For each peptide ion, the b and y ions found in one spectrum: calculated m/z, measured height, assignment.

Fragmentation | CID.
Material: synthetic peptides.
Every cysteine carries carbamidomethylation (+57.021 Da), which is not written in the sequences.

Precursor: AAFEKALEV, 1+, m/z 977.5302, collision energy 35
290.150=20 "b3"
419.193=90 "b4"
547.287=90 "b5"
559.345=70 "y5"
618.325=250 "b6"
688.388=20 "y6"
731.409=659 "b7"
835.456=50 "y7"
860.451=999 "b8"

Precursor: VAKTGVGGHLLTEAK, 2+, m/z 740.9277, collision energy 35
218.150=50 "y2"
299.208=90 "b3"
347.193=30 "y3"
400.255=150 "b4"
404.227=10 "b9 2+"
448.240=160 "y4"
457.277=80 "b5"
463.259=10 "y9 2+"
512.793=10 "y10 2+"
517.311=10 "b11 2+"
541.304=20 "y11 2+"
556.345=480 "b6"
561.324=150 "y5"
567.835=40 "b12 2+"
591.828=140 "y12 2+"
613.367=120 "b7"
632.356=130 "b13 2+"
655.875=909 "y13 2+"
667.875=310 "b14 2+"
670.388=70 "b8"
674.408=150 "y6"
691.394=280 "y14 2+"
807.447=110 "b9"
811.467=120 "y7"
868.489=240 "y8"
920.531=130 "b10"
925.510=999 "y9"
1024.579=190 "y10"
1033.615=260 "b11"
1081.600=629 "y11"
1134.663=100 "b12"
1182.648=649 "y12"
1263.706=270 "b13"
1310.743=20 "y13"
1334.743=80 "b14"

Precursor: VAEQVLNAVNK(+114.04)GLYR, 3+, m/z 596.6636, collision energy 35
171.113=30 "b2"
175.119=10 "y1"
300.155=70 "b3"
338.182=140 "y2"
375.716=110 "y5 2+"
428.214=110 "b4"
432.738=310 "y6 2+"
451.266=60 "y3"
482.272=240 "y7 2+"
508.288=330 "y4"
517.791=260 "y8 2+"
527.282=210 "b5"
574.812=539 "y9 2+"
631.354=779 "y10 2+"
640.366=110 "b6"
669.362=20 "b12 2+"
680.888=450 "y11 2+"
725.904=10 "b13 2+"
744.918=340 "y12 2+"
750.426=100 "y5"
754.409=70 "b7"
807.436=20 "b14 2+"
809.439=999 "y13 2+"
825.446=90 "b8"
844.958=649 "y14 2+"
864.469=140 "y6"
924.515=70 "b9"
963.537=30 "y7"
1034.574=20 "y8"
1038.558=20 "b10"
1148.617=20 "y9"

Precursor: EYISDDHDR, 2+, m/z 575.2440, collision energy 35
175.119=60 "y1"
271.620=10 "y4 2+"
290.146=60 "y2"
293.113=280 "b2"
329.133=20 "y5 2+"
372.649=190 "y6 2+"
406.197=60 "b3"
427.205=150 "y3"
429.191=420 "y7 2+"
430.675=20 "b7 2+"
488.188=10 "b8 2+"
493.229=20 "b4"
510.723=160 "y8 2+"
542.232=190 "y4"
608.256=20 "b5"
657.259=200 "y5"
723.283=30 "b6"
744.291=999 "y6"
857.375=440 "y7"
860.342=40 "b7"
975.369=100 "b8"

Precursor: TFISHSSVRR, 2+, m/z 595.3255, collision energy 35
175.119=40 "y1"
249.123=60 "b2"
362.207=40 "b3"
371.209=30 "y6 2+"
414.725=40 "y7 2+"
430.288=20 "y3"
449.239=10 "b4"
471.267=50 "y8 2+"
508.270=20 "b9 2+"
517.320=40 "y4"
544.802=50 "y9 2+"
586.298=999 "b5"
604.353=30 "y5"
673.330=30 "b6"
741.411=20 "y6"
828.443=30 "y7"
859.431=10 "b8"
1015.532=150 "b9"